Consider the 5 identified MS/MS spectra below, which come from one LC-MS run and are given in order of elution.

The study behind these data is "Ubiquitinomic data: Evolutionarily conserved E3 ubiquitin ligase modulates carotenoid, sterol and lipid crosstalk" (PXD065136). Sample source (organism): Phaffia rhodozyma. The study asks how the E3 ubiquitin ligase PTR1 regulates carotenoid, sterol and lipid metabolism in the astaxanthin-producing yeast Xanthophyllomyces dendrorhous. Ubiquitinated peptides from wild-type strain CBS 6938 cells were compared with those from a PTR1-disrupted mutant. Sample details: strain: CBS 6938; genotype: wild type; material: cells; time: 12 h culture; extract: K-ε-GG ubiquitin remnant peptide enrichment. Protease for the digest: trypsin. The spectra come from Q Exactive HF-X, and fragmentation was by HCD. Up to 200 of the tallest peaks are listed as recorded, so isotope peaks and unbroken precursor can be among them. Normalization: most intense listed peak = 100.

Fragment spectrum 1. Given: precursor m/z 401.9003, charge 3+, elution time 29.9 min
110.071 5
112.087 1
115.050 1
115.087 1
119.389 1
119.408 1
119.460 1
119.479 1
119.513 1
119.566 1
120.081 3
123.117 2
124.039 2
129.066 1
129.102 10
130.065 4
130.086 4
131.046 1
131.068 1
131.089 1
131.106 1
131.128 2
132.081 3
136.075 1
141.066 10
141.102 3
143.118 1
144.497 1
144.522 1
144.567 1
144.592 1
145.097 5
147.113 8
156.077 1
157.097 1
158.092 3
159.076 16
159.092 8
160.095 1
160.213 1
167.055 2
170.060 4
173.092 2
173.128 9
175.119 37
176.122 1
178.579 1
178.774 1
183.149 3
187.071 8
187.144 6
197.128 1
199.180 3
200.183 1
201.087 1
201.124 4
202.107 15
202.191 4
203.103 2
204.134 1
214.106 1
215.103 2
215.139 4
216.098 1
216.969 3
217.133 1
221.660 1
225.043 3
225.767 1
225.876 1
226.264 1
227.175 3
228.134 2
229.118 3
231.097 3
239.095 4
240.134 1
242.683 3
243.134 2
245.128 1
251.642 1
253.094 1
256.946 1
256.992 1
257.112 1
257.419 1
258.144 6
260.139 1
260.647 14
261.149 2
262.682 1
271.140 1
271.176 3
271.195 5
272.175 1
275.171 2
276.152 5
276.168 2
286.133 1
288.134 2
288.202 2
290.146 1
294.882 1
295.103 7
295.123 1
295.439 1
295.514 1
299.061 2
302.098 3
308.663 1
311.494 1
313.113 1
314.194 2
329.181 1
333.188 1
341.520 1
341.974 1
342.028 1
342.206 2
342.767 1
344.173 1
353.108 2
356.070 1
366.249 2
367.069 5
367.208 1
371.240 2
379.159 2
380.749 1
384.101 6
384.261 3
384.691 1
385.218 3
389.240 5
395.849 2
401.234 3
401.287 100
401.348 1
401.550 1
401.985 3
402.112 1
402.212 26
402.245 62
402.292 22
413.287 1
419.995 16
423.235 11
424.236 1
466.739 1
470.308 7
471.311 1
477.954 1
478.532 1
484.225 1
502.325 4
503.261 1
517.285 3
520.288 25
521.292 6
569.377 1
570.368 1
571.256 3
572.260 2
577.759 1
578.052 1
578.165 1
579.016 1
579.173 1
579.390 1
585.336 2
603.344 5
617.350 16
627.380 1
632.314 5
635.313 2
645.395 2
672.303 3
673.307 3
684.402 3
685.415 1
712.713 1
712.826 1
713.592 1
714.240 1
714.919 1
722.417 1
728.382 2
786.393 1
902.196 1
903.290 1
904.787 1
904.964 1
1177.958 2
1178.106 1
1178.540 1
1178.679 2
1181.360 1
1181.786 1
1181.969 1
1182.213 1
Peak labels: y1 175.119; y2 276.168; y3 423.235; y4 520.288; y4^2 260.647; y5 635.313; b2 371.240; b3 470.308; b4 569.377; b5 684.402; y1-NH3 158.092; y4-NH3 503.261; y4-H2O^2 251.642; immonium R-NH3 112.087; immonium F 120.081; y1 isotope 176.122; y4^2 isotope 261.149; y3 isotope 424.236; b3 isotope 471.311; y4 isotope 521.292
Proposed sequence: KK(gg)VVDPFTR
P(correct): 90%
Alternatives: K(gg)KVVDPFTR, 10%
Mods: a diglycine remnant of ubiquitin on K2
Formula: C54H90N16O15
Mass error: +1.6 ppm
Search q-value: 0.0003
From protein: Small ribosomal subunit protein eS1 (RPS1, A0A0F7SNW6)
Protein positions: 18-26
Observed mass: 1202.679 Da

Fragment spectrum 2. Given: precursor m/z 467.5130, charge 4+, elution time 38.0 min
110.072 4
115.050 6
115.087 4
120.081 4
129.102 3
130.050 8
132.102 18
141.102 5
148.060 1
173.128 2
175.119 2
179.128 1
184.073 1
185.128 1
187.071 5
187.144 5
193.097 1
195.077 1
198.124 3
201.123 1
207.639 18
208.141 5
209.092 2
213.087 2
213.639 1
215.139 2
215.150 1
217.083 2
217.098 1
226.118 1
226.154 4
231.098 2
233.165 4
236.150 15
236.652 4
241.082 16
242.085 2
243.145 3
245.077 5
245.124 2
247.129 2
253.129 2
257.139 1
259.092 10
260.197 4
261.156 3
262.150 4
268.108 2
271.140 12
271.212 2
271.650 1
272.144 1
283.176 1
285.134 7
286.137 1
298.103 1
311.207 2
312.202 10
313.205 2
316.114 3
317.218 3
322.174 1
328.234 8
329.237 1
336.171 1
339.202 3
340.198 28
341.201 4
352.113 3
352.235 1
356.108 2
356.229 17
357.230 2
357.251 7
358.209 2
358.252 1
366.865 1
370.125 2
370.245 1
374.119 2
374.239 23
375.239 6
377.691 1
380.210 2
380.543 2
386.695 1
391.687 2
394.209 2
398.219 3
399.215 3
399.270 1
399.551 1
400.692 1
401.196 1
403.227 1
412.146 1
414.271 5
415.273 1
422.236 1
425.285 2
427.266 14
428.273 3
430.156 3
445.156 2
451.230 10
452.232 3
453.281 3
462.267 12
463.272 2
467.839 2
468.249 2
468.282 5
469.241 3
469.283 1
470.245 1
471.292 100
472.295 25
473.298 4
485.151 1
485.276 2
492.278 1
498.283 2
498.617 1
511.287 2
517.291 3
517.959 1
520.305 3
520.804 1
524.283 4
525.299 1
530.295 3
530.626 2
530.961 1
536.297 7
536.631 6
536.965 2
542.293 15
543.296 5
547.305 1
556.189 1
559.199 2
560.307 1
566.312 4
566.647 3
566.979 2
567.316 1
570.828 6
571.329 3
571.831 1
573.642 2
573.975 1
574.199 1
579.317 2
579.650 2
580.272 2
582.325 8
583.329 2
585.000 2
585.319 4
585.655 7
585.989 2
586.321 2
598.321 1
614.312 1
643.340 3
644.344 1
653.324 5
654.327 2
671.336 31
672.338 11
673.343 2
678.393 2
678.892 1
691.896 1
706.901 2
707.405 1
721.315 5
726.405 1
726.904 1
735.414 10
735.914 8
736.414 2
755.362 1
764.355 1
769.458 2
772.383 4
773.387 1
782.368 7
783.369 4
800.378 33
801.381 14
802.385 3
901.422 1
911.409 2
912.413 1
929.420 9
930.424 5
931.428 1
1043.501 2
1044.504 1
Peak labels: y1 175.119; y2 262.150; y4 462.267; y7 769.458; y9^2 520.305; y10^2 570.828; y11^2 691.896; y12^2 735.414; y13^3 536.297; y14^3 585.319; b3 398.219; b8^3 366.865; b9^2 598.321; b9^3 399.215; y2-NH3 245.124; y3-NH3 358.209; y12-H2O^2 726.405; y12-NH3^2 726.904; b3-H2O 380.210; a2 233.165; immonium H 110.072; immonium F 120.081; b9^3 isotope 399.551; y4 isotope 463.272; y9^2 isotope 520.804; y13^3 isotope 536.631; y13^3 2nd isotope 536.965; y10^2 isotope 571.329; y10^2 2nd isotope 571.831; y14^3 isotope 585.655; y14^3 2nd isotope 585.989; y14^3 3rd isotope 586.321; y12^2 isotope 735.914; y12^2 2nd isotope 736.414
Proposed sequence: LFHSK(gg)TNRPPLSISR
P(correct): 90%
Alternatives: none found
Mods: a diglycine remnant of ubiquitin on K5
Formula: C82H135N27O23
Mass error: +0.3 ppm
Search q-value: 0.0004
From protein: 60s ribosomal protein l18 (A0A0F7SM17)
Protein positions: 109-123
Observed mass: 1866.023 Da

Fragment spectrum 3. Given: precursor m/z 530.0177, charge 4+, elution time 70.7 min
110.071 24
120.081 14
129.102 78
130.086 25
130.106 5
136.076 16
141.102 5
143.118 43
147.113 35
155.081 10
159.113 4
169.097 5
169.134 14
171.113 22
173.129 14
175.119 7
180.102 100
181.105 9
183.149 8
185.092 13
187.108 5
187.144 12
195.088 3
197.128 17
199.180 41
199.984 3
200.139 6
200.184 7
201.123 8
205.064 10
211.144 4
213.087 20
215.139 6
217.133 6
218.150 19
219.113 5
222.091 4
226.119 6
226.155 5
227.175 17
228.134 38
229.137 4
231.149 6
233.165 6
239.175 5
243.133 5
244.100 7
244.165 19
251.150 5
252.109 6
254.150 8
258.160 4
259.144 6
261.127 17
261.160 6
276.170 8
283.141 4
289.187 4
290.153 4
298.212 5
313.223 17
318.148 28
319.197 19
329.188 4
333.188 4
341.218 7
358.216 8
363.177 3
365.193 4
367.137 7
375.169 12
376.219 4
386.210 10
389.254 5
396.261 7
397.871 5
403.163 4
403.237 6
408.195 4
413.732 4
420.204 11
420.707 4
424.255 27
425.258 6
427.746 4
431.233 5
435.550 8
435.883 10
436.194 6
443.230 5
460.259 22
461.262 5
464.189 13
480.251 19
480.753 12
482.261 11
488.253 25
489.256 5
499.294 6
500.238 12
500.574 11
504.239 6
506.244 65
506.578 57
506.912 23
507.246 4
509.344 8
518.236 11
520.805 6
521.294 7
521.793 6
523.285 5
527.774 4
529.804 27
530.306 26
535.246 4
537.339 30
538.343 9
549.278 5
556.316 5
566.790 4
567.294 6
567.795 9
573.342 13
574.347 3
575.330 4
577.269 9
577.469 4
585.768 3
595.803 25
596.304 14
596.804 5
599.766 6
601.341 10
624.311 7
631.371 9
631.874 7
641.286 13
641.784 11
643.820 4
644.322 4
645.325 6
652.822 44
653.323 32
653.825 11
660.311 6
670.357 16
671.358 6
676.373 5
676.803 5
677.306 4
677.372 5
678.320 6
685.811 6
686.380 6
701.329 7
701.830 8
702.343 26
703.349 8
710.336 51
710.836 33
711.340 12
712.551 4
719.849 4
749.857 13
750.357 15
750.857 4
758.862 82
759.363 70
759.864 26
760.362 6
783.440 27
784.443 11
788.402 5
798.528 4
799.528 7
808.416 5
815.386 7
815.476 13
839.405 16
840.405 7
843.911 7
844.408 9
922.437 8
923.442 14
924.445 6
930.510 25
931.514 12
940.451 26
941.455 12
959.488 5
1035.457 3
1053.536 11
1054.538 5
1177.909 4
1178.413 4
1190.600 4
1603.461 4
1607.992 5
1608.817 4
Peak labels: y1 147.113; y2 218.150; y3 319.197; y4 482.261; y5 645.325; y6 702.343; y7 839.405; y7^2 420.204; y8 940.451; y9 1053.536; y10 1190.600; y10^2 595.803; y11^2 624.311; y12^2 652.822; y12^3 435.550; y13^2 710.336; y14^2 758.862; y14^3 506.244; y16^2 843.911; b2 261.127; b3 318.148; b4 431.233; b5 488.253; b6 601.341; y1-H2O 129.102; y1-NH3 130.086; y2-H2O 200.139; y2-NH3 201.123; y8-H2O 922.437; y12-H2O^2 643.820; y13-H2O^2 701.329; y14-H2O^2 749.857; b2-CH4SO 197.128; b3-CH4SO 254.150; b5-CH4SO 424.255; b6-CH4SO 537.339; a3 290.153; a4 403.237; a5 460.259; a6 573.342; GL-CO internal 143.118; GL internal 171.113; LP-CO internal 183.149; PD-CO internal 185.092; LT-CO internal 187.144; GH internal 195.088; M(ox)G internal 205.064; LP internal 211.144; PD internal 213.087; LT internal 215.139; GLG internal 228.134; HL internal 251.150; GGH internal 252.109; GLGL internal 341.218; GGHL internal 365.193; DGGH internal 367.137; M(ox)GLG internal 375.169; PDGGH internal 464.189; HLTH internal 489.256; PDGGHL internal 577.269; immonium H 110.071; immonium Y 136.076; y1-H2O isotope 130.106; GLG internal isotope 229.137; y7^2 isotope 420.707; b5-CH4SO isotope 425.258; y12^3 isotope 435.883; a5 isotope 461.262; y14^3 isotope 506.578; y14^3 2nd isotope 506.912; y14^3 3rd isotope 507.246; b6-CH4SO isotope 538.343; a6 isotope 574.347; y10^2 isotope 596.304; y10^2 2nd isotope 596.804; y12-H2O^2 isotope 644.322; y12^2 isotope 653.323; y12^2 2nd isotope 653.825; y13-H2O^2 isotope 701.830; y6 isotope 703.349; y13^2 isotope 710.836; y13^2 2nd isotope 711.340; y14-H2O^2 isotope 750.357; y14-H2O^2 2nd isotope 750.857; y14^2 isotope 759.363; y14^2 2nd isotope 759.864; y14^2 3rd isotope 760.362; y7 isotope 840.405; y16^2 isotope 844.408; y8 isotope 941.455; y9 isotope 1054.538
Proposed sequence: LM(ox)GLGLPDGGHLTHGYYTAK
P(correct): 99%
Alternatives: none found
Mods: oxidation on M2
Formula: C95H145N25O28S
Mass error: +0.3 ppm
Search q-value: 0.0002
From protein: Serine hydroxymethyltransferase (A0A0F7SJC7)
Protein positions: 163-182
Observed mass: 2116.042 Da

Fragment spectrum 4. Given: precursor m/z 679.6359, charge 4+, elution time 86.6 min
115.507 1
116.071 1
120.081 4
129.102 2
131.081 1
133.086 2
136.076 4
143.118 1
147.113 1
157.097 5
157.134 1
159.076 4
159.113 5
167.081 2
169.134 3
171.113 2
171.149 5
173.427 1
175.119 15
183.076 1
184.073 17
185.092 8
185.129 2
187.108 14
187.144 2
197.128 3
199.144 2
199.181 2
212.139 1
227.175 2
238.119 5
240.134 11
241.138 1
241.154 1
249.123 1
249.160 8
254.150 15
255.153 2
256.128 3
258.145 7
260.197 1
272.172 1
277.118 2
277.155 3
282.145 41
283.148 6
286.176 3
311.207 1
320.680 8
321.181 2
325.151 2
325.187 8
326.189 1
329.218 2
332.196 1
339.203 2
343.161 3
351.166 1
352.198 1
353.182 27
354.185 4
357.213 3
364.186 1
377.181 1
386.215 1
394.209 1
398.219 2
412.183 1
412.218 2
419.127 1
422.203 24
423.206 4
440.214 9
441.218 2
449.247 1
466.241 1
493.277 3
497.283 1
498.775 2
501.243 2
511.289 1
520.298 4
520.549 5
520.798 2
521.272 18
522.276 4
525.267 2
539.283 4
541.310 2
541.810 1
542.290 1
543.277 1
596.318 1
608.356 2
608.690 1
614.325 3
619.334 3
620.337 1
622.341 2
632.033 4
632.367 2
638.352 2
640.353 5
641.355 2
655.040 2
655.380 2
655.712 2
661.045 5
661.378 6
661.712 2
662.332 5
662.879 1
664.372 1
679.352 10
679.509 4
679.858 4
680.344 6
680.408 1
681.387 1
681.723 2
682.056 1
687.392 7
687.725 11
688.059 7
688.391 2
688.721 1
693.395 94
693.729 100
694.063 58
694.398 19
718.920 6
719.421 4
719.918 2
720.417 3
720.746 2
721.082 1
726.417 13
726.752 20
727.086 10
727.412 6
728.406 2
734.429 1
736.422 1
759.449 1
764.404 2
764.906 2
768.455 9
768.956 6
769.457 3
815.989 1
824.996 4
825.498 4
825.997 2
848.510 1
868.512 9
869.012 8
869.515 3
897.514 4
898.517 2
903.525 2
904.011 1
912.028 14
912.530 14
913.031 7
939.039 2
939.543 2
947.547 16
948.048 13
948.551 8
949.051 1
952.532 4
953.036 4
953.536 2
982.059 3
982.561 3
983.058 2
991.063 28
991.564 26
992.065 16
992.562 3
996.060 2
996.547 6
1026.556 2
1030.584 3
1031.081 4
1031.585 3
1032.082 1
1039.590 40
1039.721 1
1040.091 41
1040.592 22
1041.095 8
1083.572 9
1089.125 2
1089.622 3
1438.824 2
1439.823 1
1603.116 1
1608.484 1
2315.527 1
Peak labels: y1 175.119; y5 640.353; y5^2 320.680; y7^2 449.247; y9^2 541.310; y11^2 718.920; y12^2 768.455; y13^2 824.996; y14^2 868.512; y15^2 912.028; y15^3 608.356; y16^2 947.547; y16^3 632.033; y17^2 991.063; y17^3 661.045; y18^2 1039.590; y18^3 693.395; y19^2 1089.125; y19^3 726.417; b2 183.076; b3 282.145; b4 353.182; b5 440.214; b6 539.283; b7 638.352; y5-H2O 622.341; y8-NH3^2 497.283; y13-H2O^2 815.989; y16-NH3^2 939.039; y17-H2O^2 982.059; y18-H2O^2 1030.584; b5-H2O 422.203; b6-H2O 521.272; a3 254.150; a4 325.187; a5 412.218; a6 511.289; AS-CO internal 131.081; AV-CO internal 143.118; PS-CO internal 157.097; AL-CO internal 157.134; AS internal 159.076; SV-CO internal 159.113; PS-H2O internal 167.081; VP-CO internal 169.134; AV internal 171.113; VV-CO internal 171.149; PS internal 185.092; AL internal 185.129; SV internal 187.108; VP internal 197.128; VV internal 199.144; PSA-H2O internal 238.119; KE-H2O internal 240.134; PSA internal 256.128; KE internal 258.145; SVV internal 286.176; PSAS internal 343.161; VASV internal 357.213; PPRD internal 466.241; PSASSL internal 543.277; KE-H2O internal isotope 241.138; a3 isotope 255.153; b3 isotope 283.148; y5^2 isotope 321.181; a4 isotope 326.189; b4 isotope 354.185; b5-H2O isotope 423.206; b5 isotope 441.218; b6-H2O isotope 522.276; y9^2 isotope 541.810; y15^3 isotope 608.690; y16^3 isotope 632.367; y5 isotope 641.355; y17^3 isotope 661.378; y17^3 2nd isotope 661.712; y18^3 isotope 693.729; y18^3 2nd isotope 694.063; y18^3 3rd isotope 694.398; y11^2 isotope 719.421; y11^2 2nd isotope 719.918; y11^2 3rd isotope 720.417; y19^3 isotope 726.752; y19^3 2nd isotope 727.086; y12^2 isotope 768.956; y12^2 2nd isotope 769.457; y13^2 isotope 825.498; y13^2 2nd isotope 825.997; y14^2 isotope 869.012; y14^2 2nd isotope 869.515; y15^2 isotope 912.530; y15^2 2nd isotope 913.031; y16-NH3^2 isotope 939.543; y16^2 isotope 948.048; y16^2 2nd isotope 948.551; y16^2 3rd isotope 949.051; y17-H2O^2 isotope 982.561; y17-H2O^2 2nd isotope 983.058; y17^2 isotope 991.564; y17^2 2nd isotope 992.065; y17^2 3rd isotope 992.562; y18-H2O^2 isotope 1031.081; y18-H2O^2 2nd isotope 1031.585; y18-H2O^2 3rd isotope 1032.082; y18^2 isotope 1040.091; y18^2 2nd isotope 1040.592; y18^2 3rd isotope 1041.095; y19^2 isotope 1089.622
Proposed sequence: (pyro)-QAVASVVPSASSLVIK(gg)ALKEPPRDR
P(correct): 90%
Alternatives: (pyro)-QAVASVVPSASSLVIKALK(gg)EPPRDR, 5%
Mods: cyclisation to pyroglutamate on the N-terminus and a diglycine remnant of ubiquitin on K16
Formula: C119H203N35O37
Mass error: +2.4 ppm
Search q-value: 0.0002
From protein: 60s ribosomal protein l12 (A0A0F7SSN8)
Protein positions: 68-92
Observed mass: 2714.514 Da

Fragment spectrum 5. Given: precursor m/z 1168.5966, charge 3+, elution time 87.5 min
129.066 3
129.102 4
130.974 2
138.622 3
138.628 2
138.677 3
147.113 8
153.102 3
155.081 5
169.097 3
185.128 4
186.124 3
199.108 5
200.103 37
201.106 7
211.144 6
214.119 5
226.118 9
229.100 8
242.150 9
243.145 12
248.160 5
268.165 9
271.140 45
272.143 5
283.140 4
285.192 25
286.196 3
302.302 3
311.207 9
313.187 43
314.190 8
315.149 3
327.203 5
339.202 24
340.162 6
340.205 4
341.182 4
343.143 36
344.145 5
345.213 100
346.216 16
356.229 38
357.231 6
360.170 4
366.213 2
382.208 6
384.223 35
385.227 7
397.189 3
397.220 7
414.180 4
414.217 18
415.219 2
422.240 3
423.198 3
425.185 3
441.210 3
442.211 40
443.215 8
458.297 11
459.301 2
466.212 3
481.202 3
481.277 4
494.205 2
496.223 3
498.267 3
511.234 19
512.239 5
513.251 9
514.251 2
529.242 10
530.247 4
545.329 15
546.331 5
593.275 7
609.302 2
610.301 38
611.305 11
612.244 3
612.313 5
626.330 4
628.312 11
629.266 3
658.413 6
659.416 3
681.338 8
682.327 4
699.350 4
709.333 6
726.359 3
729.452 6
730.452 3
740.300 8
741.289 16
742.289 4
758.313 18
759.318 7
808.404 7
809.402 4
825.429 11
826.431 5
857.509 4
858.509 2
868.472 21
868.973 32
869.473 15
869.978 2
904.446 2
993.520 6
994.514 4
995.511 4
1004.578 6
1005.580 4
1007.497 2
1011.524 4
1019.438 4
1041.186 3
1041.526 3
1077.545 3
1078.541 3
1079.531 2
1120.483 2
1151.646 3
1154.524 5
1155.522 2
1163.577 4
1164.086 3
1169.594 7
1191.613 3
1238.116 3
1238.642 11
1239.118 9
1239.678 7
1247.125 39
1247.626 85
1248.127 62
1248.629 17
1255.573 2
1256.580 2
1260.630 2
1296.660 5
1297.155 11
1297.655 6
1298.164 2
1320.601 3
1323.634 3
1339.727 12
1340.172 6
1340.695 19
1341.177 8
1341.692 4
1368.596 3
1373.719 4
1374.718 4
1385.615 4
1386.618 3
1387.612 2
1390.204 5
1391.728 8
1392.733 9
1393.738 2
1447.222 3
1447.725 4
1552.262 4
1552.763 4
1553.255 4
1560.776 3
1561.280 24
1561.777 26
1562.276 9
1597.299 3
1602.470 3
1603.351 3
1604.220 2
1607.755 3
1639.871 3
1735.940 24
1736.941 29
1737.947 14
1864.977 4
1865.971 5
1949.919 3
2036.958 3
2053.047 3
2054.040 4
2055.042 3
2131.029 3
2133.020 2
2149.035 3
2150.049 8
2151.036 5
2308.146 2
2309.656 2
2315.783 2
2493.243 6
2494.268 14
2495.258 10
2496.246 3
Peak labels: y1 147.113; y2 248.160; y3 345.213; y4 458.297; y5 545.329; y6 658.413; y7 729.452; y8 857.509; y9 1004.578; y10 1151.646; y12 1339.727; y15 1735.940; y15^2 868.472; y16 1864.977; y18 2053.047; y19^2 1077.545; y23 2493.243; y23^2 1247.125; y24^2 1296.660; y25^2 1340.172; y29^2 1560.776; b2 129.066; b3 200.103; b4 313.187; b5 384.223; b6 481.277; b8 726.359; b9 825.429; b11 1011.524; y1-H2O 129.102; y3-H2O 327.203; y21-NH3 2308.146; y23-H2O^2 1238.116; y29-NH3^2 1552.262; b5-H2O 366.213; b8-NH3 709.333; b9-NH3 808.404; b11-H2O 993.520; a4 285.192; a5 356.229; PAG internal 226.118; GAL internal 242.150; VPA internal 268.165; PAGN internal 340.162; PMN internal 343.143; PGK(gg) internal 397.220; APMN internal 414.180; PAGNT internal 441.210; PMNV internal 442.211; PGK(gg)T internal 498.267; PMNVS internal 529.242; PMNVSV internal 628.312; b3 isotope 201.106; a4 isotope 286.196; b4 isotope 314.190; PMN internal isotope 344.145; y3 isotope 346.216; a5 isotope 357.231; b5 isotope 385.227; PMNV internal isotope 443.215; y4 isotope 459.301; PMNVS internal isotope 530.247; y5 isotope 546.331; y6 isotope 659.416; y7 isotope 730.452; b9-NH3 isotope 809.402; b9 isotope 826.431; y8 isotope 858.509; y15^2 isotope 868.973; y15^2 2nd isotope 869.473; y15^2 3rd isotope 869.978; y9 isotope 1005.580; y23^2 isotope 1247.626; y23^2 2nd isotope 1248.127; y23^2 3rd isotope 1248.629; y24^2 isotope 1297.155; y24^2 2nd isotope 1297.655; y24^2 3rd isotope 1298.164; y29-NH3^2 isotope 1552.763; y29-NH3^2 2nd isotope 1553.255; y15 isotope 1736.941; y15 2nd isotope 1737.947; y16 isotope 1865.971; y18 isotope 2054.040; y18 2nd isotope 2055.042
Proposed sequence: AGALAPMNVSVPAGNTGMEPGK(gg)TSFFQALSIPTK
P(correct): 99%
Alternatives: none found
Mods: a diglycine remnant of ubiquitin on K22
Formula: C154H247N41O48S2
Mass error: +2.6 ppm
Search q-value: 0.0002
From protein: 60S acidic ribosomal protein P0 (A0A0F7SKR3)
Protein positions: 111-144
Observed mass: 3502.768 Da